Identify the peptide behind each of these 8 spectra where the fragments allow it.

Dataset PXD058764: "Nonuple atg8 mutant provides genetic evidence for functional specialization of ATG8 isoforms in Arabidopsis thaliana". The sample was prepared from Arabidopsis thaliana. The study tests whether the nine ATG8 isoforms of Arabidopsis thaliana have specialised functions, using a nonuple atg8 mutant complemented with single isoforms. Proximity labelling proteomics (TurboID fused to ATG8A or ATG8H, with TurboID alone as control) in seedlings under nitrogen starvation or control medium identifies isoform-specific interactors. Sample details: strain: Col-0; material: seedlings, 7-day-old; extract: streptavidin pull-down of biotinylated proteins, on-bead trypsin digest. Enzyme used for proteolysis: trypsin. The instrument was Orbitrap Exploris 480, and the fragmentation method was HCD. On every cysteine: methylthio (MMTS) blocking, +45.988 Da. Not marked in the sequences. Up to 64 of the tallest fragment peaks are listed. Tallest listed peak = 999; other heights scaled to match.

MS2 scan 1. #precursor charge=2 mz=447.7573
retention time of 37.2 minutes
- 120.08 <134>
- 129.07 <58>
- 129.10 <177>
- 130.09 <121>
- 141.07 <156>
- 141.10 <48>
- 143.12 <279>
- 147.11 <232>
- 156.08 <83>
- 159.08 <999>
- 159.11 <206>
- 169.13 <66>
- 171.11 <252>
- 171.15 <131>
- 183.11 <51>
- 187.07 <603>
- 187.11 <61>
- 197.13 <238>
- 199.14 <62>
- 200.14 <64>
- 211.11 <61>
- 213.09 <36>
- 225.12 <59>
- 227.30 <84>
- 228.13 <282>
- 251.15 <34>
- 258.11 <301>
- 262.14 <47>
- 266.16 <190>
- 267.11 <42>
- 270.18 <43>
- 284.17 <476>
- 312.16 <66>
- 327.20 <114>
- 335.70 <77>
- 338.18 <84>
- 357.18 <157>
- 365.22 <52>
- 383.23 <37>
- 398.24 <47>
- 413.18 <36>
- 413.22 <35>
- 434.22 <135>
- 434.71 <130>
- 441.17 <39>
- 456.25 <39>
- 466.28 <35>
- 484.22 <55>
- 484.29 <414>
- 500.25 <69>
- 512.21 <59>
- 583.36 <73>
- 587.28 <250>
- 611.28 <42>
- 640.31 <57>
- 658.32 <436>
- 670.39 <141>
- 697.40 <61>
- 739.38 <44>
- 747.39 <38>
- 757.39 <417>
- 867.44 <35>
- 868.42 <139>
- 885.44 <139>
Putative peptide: [-18.0106]-ELSVSIHK [65%]
Ion assignments: y1 +K at 147.11, y2 +H at 284.17, y4 +SI at 484.29, y5 +V at 583.36, y6 +S at 670.39, y6^2+ at 335.70, b2 +[-18.0106]-EL at 225.12, b3 +S at 312.16, y1-H2O at 129.10, y1-NH3 at 130.09, y2-H2O at 266.16, y4-H2O at 466.28, a2 at 197.13, int. SIH at 338.18

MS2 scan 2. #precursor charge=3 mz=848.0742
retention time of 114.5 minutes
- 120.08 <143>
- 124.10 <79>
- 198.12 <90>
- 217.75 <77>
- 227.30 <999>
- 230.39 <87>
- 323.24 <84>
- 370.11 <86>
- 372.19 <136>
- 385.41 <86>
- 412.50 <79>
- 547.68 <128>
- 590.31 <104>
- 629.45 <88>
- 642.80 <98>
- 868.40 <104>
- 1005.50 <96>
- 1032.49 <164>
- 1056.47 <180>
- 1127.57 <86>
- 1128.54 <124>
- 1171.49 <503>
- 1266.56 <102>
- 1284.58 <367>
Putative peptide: QTAALGGGFDNLLLN[+0.9840]GMYDQGMVR [90%]
Ion assignments: y5 at 590.31, y7 +YD at 868.40, y9 +GM at 1056.47, y10 +N[+0.9840] at 1171.49, y11 +L at 1284.58, y11^2+ at 642.80, b4 at 372.19, b11 at 1032.49, y11-H2O at 1266.56, b12-H2O at 1127.57, b12-NH3 at 1128.54, F immonium at 120.08

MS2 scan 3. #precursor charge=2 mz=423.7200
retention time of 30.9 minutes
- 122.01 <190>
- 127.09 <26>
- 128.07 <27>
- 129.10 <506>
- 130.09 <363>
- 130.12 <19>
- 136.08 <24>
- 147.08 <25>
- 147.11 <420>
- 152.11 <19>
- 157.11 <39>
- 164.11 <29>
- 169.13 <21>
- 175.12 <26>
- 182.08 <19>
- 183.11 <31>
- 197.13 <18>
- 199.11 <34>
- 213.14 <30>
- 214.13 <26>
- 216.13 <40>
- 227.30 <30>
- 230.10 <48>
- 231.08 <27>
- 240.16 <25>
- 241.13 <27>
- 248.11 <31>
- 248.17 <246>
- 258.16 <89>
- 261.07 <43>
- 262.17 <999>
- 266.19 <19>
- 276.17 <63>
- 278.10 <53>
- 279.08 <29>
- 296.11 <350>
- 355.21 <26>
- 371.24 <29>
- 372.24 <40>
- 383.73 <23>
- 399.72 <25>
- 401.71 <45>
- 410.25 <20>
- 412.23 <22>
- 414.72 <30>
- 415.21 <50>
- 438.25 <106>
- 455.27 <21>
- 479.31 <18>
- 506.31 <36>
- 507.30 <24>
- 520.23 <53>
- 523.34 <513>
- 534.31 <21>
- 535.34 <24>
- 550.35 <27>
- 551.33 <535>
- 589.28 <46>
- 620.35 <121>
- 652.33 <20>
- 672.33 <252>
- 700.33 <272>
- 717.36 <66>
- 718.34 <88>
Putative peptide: RTPT[-18.0106]ICK [90%]
Ion assignments: y1 +K at 147.11, y2 +C at 296.11, y5 +PT[-18.0106]I at 589.28, b2 +RT at 258.16, b3 +P at 355.21, b4 +T[-18.0106] at 438.25, b5 +I at 551.33, b5^2+ at 276.17, b6 +C at 700.33, y1-H2O at 129.10, y1-NH3 at 130.09, y2-H2O at 278.10, y2-NH3 at 279.08, b2-NH3 at 241.13, b5-NH3 at 534.31, a4 at 410.25, a5 at 523.34, a6 at 672.33, precursor-H2O^2+ at 414.72, precursor-NH3^2+ at 415.21, int. T[-18.0106]I-CO at 169.13, int. T[-18.0106]I at 197.13, int. TP at 199.11

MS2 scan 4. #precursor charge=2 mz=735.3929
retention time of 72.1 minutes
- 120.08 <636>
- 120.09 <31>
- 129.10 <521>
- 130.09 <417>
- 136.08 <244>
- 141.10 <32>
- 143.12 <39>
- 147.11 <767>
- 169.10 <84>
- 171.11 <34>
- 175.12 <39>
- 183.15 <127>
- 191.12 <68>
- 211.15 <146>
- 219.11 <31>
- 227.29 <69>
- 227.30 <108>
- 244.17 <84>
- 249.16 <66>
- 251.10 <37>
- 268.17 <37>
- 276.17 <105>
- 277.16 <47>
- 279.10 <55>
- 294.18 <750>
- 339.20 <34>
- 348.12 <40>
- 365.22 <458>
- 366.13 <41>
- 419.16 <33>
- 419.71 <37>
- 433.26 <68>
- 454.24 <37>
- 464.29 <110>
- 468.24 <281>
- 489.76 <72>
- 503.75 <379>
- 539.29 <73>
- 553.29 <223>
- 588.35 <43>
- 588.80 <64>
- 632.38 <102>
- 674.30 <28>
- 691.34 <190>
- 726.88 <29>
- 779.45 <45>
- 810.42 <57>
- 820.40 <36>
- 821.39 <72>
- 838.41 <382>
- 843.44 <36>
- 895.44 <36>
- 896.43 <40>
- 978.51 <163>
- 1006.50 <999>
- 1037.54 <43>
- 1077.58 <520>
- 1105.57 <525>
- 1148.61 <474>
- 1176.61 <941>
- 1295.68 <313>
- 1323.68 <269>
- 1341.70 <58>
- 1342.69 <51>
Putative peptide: YLREEFPAVAFK [99%]
Ion assignments: y1 +K at 147.11, y2 +F at 294.18, y3 +A at 365.22, y4 +V at 464.29, y6 +PA at 632.38, y7 +F at 779.45, y9 +EE at 1037.54, b2 +YL at 277.16, b3 +R at 433.26, b5 +EE at 691.34, b6 +F at 838.41, b6^2+ at 419.71, b7^2+ +P at 468.24, b8 +A at 1006.50, b8^2+ at 503.75, b9 +V at 1105.57, b9^2+ at 553.29, b10 +A at 1176.61, b10^2+ at 588.80, b11 +F at 1323.68, y1-H2O at 129.10, y1-NH3 at 130.09, y2-H2O at 276.17, b6-H2O at 820.40, b6-NH3 at 821.39, a2 at 249.16, a6 at 810.42, a8 at 978.51, a9 at 1077.58, a10 at 1148.61, a11 at 1295.68, precursor-NH3^2+ at 726.88, int. PA-CO at 141.10, int. AV-CO at 143.12, int. PA at 169.10, int. AV at 171.11, int. AF-CO at 191.12, int. AF at 219.11, int. PAV at 268.17, int. PAVA at 339.20, F immonium at 120.08, Y immonium at 136.08

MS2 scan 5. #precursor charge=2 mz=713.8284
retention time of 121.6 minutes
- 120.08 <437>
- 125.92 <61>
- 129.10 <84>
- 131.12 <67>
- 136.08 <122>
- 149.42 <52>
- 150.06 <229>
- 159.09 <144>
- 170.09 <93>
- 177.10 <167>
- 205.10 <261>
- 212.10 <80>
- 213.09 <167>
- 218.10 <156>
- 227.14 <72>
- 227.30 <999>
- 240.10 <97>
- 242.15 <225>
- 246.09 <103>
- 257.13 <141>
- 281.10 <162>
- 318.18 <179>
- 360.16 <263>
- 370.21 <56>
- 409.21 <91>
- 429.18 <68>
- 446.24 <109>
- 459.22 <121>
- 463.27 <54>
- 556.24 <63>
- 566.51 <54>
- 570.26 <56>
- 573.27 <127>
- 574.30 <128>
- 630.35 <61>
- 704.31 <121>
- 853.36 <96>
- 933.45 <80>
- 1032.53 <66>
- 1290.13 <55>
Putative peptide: GFLQQPDFVNMM [99%]
Ion assignments: y1 +M at 150.06, y2 +M at 281.10, y7 at 853.36, b2 +GF at 205.10, b3 +L at 318.18, b4 +Q at 446.24, b5 +Q at 574.30, b8 +PDF at 933.45, b9 +V at 1032.53, a2 at 177.10, int. PDF at 360.16, int. LQQ at 370.21, int. PDFV at 459.22, int. PDFVN at 573.27, int. PDFVNM at 704.31, F immonium at 120.08

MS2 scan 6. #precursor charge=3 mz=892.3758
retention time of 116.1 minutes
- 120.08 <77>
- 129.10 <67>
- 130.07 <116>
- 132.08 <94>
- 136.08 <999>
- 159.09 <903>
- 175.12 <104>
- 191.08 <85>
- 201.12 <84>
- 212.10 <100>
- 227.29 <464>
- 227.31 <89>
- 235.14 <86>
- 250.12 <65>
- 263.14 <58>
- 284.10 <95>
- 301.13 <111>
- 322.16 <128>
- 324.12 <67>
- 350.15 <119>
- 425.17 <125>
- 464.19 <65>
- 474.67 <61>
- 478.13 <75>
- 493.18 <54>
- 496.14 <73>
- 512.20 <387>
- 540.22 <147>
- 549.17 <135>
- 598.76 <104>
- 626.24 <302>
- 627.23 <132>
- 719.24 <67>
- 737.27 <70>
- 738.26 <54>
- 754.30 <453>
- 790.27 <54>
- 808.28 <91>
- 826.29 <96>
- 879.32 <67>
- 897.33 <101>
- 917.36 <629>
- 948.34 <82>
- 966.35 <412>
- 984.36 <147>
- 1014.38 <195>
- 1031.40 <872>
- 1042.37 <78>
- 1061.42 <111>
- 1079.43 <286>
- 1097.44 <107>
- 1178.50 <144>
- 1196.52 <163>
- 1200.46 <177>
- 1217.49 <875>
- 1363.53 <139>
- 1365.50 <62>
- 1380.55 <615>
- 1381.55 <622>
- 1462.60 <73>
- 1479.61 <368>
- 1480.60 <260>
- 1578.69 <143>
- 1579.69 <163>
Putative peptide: CGMGTASTAASIVVYWNYQNSTCR [99%]
Ion assignments: y1 +R at 175.12, y2 +C at 324.12, y3 +T at 425.17, y4 +S at 512.20, y5 +N at 626.24, y6 +Q at 754.30, y7 +Y at 917.36, y8 +N at 1031.40, y9 +W at 1217.49, y10 +Y at 1380.55, y11 +V at 1479.61, y12 +V at 1578.69, b5 at 496.14, b9 at 826.29, b10 +A at 897.33, b11 +S at 984.36, b12 +I at 1097.44, b13 +V at 1196.52, y6-NH3 at 737.27, y8-NH3 at 1014.38, y9-NH3 at 1200.46, y10-NH3 at 1363.53, y11-NH3 at 1462.60, b5-H2O at 478.13, b6-H2O at 549.17, b9-H2O at 808.28, b10-H2O at 879.32, b11-H2O at 966.35, b12-H2O at 1079.43, b13-H2O at 1178.50, int. SI at 201.12, int. VY-CO at 235.14, int. VY at 263.14, int. WN at 301.13, int. YW-CO at 322.16, int. YW at 350.15, int. YWN at 464.19, Y immonium at 136.08, W immonium at 159.09, y10 isotope at 1381.55, y12 isotope at 1579.69

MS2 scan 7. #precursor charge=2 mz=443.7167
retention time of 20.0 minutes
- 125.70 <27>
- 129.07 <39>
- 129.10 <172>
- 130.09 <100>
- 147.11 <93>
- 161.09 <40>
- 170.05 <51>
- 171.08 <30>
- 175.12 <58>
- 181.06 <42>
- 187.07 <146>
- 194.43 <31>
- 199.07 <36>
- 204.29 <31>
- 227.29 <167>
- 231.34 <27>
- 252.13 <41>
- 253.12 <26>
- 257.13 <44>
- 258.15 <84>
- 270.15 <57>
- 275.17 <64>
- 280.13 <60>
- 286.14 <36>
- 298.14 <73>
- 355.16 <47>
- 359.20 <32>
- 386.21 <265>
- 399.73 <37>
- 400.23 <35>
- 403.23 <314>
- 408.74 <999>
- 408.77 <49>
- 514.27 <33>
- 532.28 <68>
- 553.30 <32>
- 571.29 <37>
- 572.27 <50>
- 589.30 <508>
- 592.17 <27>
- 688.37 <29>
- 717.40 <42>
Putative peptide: [-18.0106]-ESVGEGAQK [70%]
Ion assignments: y1 +K at 147.11, y2 +Q at 275.17, y4 +GA at 403.23, y5 +E at 532.28, y6 +G at 589.30, y7 +V at 688.37, b2 +[-18.0106]-ES at 199.07, b3 +V at 298.14, b4 +G at 355.16, y1-H2O at 129.10, y1-NH3 at 130.09, y2-NH3 at 258.15, y4-NH3 at 386.21, y5-H2O at 514.27, y6-H2O at 571.29, y6-NH3 at 572.27, b2-H2O at 181.06, b3-H2O at 280.13, a2 at 171.08, a3 at 270.15, int. GA at 129.07, int. GE at 187.07, int. GAQ at 257.13, int. VGE at 286.14

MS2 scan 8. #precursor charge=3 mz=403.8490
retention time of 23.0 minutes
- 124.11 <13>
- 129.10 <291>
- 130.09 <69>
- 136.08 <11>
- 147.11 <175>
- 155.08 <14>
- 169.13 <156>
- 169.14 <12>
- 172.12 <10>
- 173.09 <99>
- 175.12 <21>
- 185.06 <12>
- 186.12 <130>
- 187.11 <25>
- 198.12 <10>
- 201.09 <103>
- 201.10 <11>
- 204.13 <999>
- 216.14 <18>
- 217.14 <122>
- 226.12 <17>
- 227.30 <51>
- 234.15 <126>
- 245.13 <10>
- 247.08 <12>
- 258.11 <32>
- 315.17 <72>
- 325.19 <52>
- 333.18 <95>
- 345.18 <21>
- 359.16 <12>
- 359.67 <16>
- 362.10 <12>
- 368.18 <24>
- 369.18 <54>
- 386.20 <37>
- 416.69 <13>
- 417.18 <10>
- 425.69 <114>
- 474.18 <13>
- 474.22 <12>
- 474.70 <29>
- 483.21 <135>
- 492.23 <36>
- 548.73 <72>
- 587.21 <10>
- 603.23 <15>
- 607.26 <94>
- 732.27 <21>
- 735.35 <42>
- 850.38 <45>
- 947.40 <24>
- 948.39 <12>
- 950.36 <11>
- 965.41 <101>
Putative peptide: IMN[+0.9840]DKDEESK [99%]
Ion assignments: y1 +K at 147.11, y2 +S at 234.15, y4 +EE at 492.23, y5 +D at 607.26, y6 +K at 735.35, y6^2+ at 368.18, y7 +D at 850.38, y7^2+ at 425.69, y8 +N[+0.9840] at 965.41, y8^2+ at 483.21, y9^2+ +M at 548.73, b2 +IM at 245.13, y1-H2O at 129.10, y1-NH3 at 130.09, y2-H2O at 216.14, y3-H2O at 345.18, y3-H2O^2+ at 173.09, y4-H2O at 474.22, y6-NH3^2+ at 359.67, y7-H2O^2+ at 416.69, y7-NH3^2+ at 417.18, y8-H2O at 947.40, y8-NH3 at 948.39, y8-NH3^2+ at 474.70, a2 at 217.14, int. N[+0.9840]DK at 359.16, int. MN[+0.9840]D at 362.10, int. N[+0.9840]DKD at 474.18